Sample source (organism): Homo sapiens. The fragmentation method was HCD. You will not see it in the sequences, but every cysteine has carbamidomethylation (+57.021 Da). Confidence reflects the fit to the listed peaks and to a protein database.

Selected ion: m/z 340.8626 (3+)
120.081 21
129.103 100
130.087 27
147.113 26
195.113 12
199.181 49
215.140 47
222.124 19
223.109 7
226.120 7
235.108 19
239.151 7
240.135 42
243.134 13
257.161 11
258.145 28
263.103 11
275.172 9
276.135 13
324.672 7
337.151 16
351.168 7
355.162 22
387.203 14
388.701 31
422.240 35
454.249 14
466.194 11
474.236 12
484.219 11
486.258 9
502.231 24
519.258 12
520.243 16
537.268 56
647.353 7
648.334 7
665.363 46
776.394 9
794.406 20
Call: LLEKDFQK - 0.99
PTMs: none
Elemental formula: C47H77N11O14
Protein: Serine hydroxymethyltransferase, cytosolic (SHMT1, P34896)
Organism: Homo sapiens
Order not fixed by the main ion series: none
Peak labels:
129.10 y1-H2O
537.27 y4
199.18 a2
215.14 int(LE-CO)
665.36 y5
422.24 y3
388.70 y6-H2O^2+
258.15 y2-NH3
130.09 y1-NH3
147.11 y1
120.08 imm. F
794.41 y6
235.11 int(DF-CO)
520.24 y4-NH3
454.25 y7^2+
243.13 int(LE)
276.14 int(FQ)
519.26 y4-H2O
257.16 y2-H2O
263.10 int(DF)
275.17 y2
486.26 int(LEKD)
776.39 y6-H2O
648.33 y5-NH3
647.35 y5-H2O
324.67 y5-NH3^2+